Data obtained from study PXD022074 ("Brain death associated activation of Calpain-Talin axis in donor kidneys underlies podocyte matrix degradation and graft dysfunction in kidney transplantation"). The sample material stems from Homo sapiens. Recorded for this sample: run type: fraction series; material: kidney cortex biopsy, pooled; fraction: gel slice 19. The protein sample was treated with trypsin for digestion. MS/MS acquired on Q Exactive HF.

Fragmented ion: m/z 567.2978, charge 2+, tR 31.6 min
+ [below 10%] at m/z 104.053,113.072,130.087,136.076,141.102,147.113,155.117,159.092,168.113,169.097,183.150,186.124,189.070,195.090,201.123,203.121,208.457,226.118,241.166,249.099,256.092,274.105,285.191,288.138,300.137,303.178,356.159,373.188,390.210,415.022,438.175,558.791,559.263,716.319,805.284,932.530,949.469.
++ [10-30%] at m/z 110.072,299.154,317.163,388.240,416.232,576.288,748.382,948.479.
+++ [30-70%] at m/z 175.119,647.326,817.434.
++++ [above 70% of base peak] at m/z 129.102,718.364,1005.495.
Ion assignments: imm M = 104.053; imm W = 159.092; b2-18 = 168.113; b2-17 = 169.097; y1 = 175.119; b2 = 186.124; int(GM) = 189.070; int(GMV) = 288.138; b3-18 = 299.154; b3-17 = 300.137; y2 = 303.178; b3 = 317.163; int(MVAA) = 373.188; a4 = 388.240; y3 = 390.210; b4 = 416.232; prec-17^2 = 558.791; y4-17 = 559.263; y4 = 576.288; y5 = 647.326; y6 = 718.364; y7 = 817.434; y8 = 948.479; y9 = 1005.495
ID: KGMVAAWSQR
How sure: 99%
Modifications: none | Elemental formula: C49H80N16O13S | Monoisotopic mass: 1132.5811 Da | Precursor mass error: -0.1 ppm | Share of listed intensity explained: 68% | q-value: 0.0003 | From protein: Ribosyldihydronicotinamide dehydrogenase [quinone] (NQO2, P16083) | Position in protein: 202-211 | Taxon: Homo sapiens